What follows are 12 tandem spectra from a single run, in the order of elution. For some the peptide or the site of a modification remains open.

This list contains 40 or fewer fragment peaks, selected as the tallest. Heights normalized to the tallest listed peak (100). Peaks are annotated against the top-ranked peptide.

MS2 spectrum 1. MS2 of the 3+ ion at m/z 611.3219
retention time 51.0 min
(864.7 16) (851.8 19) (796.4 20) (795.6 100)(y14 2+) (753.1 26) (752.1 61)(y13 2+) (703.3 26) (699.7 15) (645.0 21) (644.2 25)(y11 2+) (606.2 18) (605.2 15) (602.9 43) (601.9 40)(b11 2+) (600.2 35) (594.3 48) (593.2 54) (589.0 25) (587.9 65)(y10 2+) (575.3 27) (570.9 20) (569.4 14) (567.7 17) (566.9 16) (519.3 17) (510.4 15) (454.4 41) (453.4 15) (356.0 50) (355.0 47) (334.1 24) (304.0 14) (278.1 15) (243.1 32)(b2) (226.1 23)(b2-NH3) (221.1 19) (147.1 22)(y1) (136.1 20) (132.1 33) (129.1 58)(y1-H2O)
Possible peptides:
* NQSSQISTEKVNQLQK: fairly confident, 90%
Calculated monoisotopic mass: 1830.9436 Da | Order not shown by the fragments: N1-Q2, S4-Q5, S7-V11, N12-Q15

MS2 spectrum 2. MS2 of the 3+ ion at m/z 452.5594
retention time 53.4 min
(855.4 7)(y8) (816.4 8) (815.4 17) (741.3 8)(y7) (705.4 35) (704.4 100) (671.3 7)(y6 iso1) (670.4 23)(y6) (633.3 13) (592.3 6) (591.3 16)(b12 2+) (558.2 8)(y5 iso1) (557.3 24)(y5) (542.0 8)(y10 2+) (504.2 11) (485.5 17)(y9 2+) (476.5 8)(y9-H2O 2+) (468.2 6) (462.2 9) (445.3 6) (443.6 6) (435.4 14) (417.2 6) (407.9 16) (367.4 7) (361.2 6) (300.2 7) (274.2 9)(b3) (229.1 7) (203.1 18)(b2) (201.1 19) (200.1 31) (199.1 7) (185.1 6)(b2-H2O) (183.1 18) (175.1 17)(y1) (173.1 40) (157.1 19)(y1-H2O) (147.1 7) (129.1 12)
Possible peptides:
* SDALNNAISHTGR: confident, 99%
Calculated monoisotopic mass: 1354.6589 Da | Order not shown by the fragments: S1-D2, S9-G12

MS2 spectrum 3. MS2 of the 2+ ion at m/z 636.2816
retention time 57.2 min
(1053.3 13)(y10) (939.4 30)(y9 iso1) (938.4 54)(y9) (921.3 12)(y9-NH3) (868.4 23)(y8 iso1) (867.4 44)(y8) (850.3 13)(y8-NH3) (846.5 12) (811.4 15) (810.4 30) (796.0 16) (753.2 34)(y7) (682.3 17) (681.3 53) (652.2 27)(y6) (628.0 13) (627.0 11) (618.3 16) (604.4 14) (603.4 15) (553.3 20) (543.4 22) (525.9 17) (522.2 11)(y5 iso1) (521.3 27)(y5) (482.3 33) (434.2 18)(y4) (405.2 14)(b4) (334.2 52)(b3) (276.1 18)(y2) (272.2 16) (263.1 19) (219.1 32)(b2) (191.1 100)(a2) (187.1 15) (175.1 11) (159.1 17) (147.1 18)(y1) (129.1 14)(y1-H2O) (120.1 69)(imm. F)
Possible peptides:
* AFDANTMSSAEK: confident, 99%
Calculated monoisotopic mass: 1270.5500 Da | Order not shown by the fragments: A1-F2, S9-A10

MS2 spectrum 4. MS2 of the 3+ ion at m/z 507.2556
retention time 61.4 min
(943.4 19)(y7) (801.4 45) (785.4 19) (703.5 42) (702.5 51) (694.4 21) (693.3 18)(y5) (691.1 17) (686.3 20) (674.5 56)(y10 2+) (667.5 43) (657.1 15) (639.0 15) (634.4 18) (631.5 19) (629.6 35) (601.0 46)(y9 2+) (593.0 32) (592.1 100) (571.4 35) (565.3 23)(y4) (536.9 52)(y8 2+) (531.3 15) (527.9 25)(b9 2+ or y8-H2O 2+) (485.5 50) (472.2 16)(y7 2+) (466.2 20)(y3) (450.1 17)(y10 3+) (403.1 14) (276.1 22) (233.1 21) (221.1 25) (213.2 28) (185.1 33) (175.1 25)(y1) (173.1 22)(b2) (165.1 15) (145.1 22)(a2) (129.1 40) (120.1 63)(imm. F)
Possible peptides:
* ATFQESYQVYKR: confident, 99%
Calculated monoisotopic mass: 1518.7467 Da | Order not shown by the fragments: A1-T2, S6-Y7, Y10-K11

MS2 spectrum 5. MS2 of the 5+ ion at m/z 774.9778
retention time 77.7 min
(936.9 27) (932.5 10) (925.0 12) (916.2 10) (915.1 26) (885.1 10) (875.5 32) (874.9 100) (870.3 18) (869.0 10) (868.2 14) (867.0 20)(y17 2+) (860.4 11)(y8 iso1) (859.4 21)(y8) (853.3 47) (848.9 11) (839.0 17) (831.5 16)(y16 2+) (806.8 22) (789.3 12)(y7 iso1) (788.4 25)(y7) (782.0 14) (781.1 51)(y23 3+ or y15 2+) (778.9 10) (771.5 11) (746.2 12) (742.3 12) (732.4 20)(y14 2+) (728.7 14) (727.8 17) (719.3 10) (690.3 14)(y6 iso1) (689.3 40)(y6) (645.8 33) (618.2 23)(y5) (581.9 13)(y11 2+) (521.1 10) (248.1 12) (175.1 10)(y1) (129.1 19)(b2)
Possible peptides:
* GASC[+57.0215]SGEEEGARLPEGKPVQVATPMVASSEAVAAEKDR: fairly confident, 90%
Calculated monoisotopic mass: 3869.8524 Da | Order not shown by the fragments: G1-A2, S3-V21, T23-P24, M25-A27, S28-E30, A34-D37

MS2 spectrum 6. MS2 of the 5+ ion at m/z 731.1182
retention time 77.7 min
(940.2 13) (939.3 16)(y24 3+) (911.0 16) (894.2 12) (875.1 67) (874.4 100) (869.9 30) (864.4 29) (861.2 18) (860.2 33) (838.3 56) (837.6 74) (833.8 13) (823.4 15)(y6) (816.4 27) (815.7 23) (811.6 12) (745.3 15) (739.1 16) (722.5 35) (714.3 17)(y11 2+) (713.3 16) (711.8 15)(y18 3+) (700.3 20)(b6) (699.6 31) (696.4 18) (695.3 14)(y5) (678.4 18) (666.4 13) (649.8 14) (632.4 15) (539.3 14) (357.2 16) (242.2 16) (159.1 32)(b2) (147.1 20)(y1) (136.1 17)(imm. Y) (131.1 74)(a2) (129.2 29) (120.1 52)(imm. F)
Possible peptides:
* SAFSC[+57.0215]FHHSTEEVKGSDC[+57.0215]ASEYQALKEC[+57.0215]MQK: fairly confident, 90%
Calculated monoisotopic mass: 3650.5534 Da | Order not shown by the fragments: S1-A2, F3-F6, H8-V13, K14-S20, E21-L25, E27-Q30

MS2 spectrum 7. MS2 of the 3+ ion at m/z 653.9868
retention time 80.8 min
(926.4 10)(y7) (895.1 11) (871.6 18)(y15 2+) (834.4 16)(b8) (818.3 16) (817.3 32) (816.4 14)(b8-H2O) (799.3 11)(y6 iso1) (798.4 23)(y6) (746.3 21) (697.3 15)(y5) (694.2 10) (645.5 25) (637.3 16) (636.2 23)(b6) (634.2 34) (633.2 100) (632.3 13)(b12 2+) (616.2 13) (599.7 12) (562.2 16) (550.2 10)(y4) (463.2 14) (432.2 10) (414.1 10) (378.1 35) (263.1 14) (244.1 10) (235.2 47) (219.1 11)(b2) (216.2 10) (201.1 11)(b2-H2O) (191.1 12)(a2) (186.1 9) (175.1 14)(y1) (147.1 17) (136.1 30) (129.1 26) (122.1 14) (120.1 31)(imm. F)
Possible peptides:
* FASSKDPTISQTFM[+15.9949]LDR: confident, 99%
Calculated monoisotopic mass: 1958.9408 Da | Order not shown by the fragments: F1-A2, S3-D6, P7-T8, I9-S10, M14-D16

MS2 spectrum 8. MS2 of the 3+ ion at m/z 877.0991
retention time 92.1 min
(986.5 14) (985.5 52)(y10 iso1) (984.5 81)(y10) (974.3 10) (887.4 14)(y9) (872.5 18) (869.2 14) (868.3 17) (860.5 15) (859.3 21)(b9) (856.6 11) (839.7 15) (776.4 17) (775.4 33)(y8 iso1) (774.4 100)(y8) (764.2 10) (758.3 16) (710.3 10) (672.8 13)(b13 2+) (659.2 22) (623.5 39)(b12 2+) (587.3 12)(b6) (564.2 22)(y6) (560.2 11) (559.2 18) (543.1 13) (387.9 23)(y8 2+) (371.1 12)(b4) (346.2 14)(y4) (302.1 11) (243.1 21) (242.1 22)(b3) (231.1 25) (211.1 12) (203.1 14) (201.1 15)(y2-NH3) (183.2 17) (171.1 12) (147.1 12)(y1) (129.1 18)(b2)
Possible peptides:
* GALESEKSGPC[+57.0215]EVAETPLPLSMAGAK: confident, 99%
Calculated monoisotopic mass: 2628.2775 Da | Order not shown by the fragments: G1-A2, S5-E6, K7-G9, P10-E12, A14-T16, P19-L20, S21-M22, A23-A25

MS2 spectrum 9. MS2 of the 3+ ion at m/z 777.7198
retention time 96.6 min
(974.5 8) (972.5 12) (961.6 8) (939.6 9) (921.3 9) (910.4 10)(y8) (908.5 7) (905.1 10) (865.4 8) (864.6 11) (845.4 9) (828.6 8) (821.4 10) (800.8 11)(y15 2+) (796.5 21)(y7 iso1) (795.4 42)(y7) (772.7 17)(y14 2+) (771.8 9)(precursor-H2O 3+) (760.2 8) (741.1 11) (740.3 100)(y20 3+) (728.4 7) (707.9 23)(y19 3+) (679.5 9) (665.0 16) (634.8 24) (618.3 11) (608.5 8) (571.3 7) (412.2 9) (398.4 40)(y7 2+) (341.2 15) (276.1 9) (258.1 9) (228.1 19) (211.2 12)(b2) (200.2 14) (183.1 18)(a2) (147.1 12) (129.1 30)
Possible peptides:
* LPPFFEGNGTETMDPGKQLPR: fairly confident, 90%
Calculated monoisotopic mass: 2330.1365 Da | Order not shown by the fragments: P3-E6, N8-M13, P15-R21

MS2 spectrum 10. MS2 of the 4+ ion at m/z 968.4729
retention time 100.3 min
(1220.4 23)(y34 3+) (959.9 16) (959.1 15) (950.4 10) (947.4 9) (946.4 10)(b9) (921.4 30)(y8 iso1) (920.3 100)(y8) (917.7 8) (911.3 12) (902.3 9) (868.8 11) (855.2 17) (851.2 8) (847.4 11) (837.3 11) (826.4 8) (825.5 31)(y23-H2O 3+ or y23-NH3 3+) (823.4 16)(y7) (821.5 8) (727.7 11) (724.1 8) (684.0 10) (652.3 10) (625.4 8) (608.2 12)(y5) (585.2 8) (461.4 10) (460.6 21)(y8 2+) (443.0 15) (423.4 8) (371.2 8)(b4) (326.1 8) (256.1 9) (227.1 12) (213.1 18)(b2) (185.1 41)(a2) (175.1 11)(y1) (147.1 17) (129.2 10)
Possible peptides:
* VLGTSETEEGFETKSQELAKEGFGPLSVPSQQSSMR: tentative, 60%

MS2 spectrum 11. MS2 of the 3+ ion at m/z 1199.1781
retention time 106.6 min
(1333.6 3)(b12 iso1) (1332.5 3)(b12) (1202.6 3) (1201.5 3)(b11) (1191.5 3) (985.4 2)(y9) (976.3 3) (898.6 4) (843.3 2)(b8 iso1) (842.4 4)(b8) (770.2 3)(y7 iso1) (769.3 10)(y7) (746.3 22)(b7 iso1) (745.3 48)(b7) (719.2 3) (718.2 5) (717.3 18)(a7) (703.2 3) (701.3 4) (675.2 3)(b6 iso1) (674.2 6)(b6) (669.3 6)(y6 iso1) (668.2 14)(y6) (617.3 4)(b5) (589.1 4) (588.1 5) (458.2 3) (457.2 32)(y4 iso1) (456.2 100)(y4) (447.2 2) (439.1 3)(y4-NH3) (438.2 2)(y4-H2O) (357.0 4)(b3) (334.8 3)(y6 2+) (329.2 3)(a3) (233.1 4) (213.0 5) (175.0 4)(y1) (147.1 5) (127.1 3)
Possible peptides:
* REAPYGAPPFDMPDFEDDGGPYGESETPDPPSR: fairly confident, 90%
Calculated monoisotopic mass: 3594.5158 Da | Order not shown by the fragments: R1-A3, P4-Y5, P9-D11, P13-E24, S25-E26, P28-D29, P30-S32

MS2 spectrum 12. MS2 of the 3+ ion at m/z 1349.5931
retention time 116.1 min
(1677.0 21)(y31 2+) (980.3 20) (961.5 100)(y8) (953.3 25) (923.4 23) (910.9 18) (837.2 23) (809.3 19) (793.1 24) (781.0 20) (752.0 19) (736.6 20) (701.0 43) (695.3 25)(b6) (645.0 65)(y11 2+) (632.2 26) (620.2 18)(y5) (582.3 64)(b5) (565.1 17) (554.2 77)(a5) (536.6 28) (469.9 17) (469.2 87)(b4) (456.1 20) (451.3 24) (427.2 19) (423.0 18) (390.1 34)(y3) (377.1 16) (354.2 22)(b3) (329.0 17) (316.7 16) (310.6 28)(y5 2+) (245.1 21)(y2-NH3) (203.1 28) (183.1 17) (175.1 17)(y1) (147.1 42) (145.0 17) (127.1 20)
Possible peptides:
* [-17.0265]-QLEDILSTYC[+57.0215]VDNNQGGPAEEGAQGEPTEPEDTEKSR: fairly confident, 90%
Calculated monoisotopic mass: 4045.7607 Da | Order not shown by the fragments: Q1-E3, S7-E26, P27-E29, P30-D32, T33-E34, K35-S36

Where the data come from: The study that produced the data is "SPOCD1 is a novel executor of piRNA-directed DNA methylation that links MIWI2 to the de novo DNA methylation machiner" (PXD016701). The analysed material came from Mus musculus. Sample conditions: material: foetal testis; time: embryonic day 16.5; genotype: Spocd1 HA-tagged (Spocd1HA/+); treatment: benzonase; extract: anti-HA immunoprecipitation. Protein cleavage by trypsin. Setup: Orbitrap Fusion Lumos, HCD. MS2 resolution: low (0.5 m/z tolerance).